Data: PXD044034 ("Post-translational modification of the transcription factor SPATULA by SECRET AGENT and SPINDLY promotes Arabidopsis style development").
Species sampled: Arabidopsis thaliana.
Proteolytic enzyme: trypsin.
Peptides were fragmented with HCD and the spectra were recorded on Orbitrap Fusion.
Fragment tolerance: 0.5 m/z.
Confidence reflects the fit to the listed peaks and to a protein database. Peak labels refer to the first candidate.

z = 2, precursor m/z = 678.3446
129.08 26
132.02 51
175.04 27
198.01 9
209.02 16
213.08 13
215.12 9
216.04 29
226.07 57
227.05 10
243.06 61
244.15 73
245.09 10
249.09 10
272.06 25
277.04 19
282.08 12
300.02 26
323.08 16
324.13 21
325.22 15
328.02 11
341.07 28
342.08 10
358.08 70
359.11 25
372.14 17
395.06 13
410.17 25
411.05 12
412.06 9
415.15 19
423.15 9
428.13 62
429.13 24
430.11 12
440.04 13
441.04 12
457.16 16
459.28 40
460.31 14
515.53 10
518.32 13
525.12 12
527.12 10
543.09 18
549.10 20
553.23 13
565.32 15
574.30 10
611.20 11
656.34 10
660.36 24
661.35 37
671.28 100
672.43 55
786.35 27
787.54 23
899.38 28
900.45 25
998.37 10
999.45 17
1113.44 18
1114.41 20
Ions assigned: 129.08 y1-H2O; 215.12 a2; 226.07 y2-H2O or b2-NH3; 243.06 b2; 244.15 y2; 341.07 b3-NH3; 358.08 b3; 372.14 y3; 440.04 b4-NH3; 457.16 b4; 459.28 y4; 460.31 y4 iso1; 553.23 b5-NH3; 574.30 y5; 671.28 y6; 672.43 y6 iso1; 786.35 y7; 899.38 y8; 998.37 y9; 1113.44 y10
First choice: NQDVLDPN[Deamidated]SKPK [confident]
Molecular formula: C57H94N16O22 | Residues whose order the peaks leave open: N1-Q2, P11-K12